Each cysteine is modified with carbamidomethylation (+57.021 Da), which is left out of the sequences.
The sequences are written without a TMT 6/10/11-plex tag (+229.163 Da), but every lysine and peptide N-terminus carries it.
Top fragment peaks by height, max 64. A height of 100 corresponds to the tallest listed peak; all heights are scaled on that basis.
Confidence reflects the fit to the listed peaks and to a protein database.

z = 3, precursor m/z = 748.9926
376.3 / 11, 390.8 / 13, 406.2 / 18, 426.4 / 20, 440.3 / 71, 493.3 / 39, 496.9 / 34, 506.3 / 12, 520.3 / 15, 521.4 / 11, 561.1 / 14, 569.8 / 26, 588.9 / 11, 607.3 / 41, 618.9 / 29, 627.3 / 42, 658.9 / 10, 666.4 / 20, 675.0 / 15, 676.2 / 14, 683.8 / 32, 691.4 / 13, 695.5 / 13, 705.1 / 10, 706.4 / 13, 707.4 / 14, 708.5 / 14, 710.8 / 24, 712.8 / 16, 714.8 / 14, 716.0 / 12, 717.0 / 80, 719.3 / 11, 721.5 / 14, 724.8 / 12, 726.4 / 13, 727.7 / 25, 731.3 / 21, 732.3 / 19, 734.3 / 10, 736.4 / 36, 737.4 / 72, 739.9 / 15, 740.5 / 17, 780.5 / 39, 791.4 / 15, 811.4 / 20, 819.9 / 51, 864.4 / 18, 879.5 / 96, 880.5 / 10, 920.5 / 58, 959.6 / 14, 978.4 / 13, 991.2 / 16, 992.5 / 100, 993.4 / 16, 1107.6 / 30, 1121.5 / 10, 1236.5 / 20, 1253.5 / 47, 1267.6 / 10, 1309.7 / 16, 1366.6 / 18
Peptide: EFCNVIDCNQENSCAR 0.99
Calculated mass: 2243.9561 Da | Precursor mass error: -0.0 ppm | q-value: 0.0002 | Source protein: MAP3K12-binding inhibitory protein 1 (MBIP, Q9NS73) | Location: 181-196 | Protein's organism: Homo sapiens
Annotated peaks:
- y3+, 406.2
- b5++, 440.3
- y4+, 493.3
- b6++, 496.9
- b2+, 506.3
- y9++, 569.8
- y5+, 607.3
- y10++, 627.3
- b3+, 666.4
- y11++, 683.8
- b9++, 691.4
- y6+, 736.4
- b4+, 780.5
- b11++, 819.9
- y7+, 864.4
- b5+, 879.5
- b5+ M+1, 880.5
- b13++, 920.5
- y8+, 978.4
- b6+, 992.5
- b6+ M+1, 993.4
- b7+, 1107.6
- y9-NH3+, 1121.5
- y10-NH3+, 1236.5
- y10+, 1253.5
- b8+, 1267.6
- y11+, 1366.6

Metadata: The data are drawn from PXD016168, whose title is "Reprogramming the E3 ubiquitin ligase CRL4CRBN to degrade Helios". The origin of the sample is Homo sapiens. Sample details: run type: fraction series; strain: Jurkat; material: cells; health: T-cell acute lymphoblastic leukemia cell line; time: 4 hours; tmt channels: vehicle (DMSO) x3, ALV1 1 µM, ALV2 1 µM; fraction: 24. The digesting enzyme was trypsin. Spectra from Orbitrap Fusion Lumos, fragmentation method CID. Fragment m/z values are accurate only to about 0.5.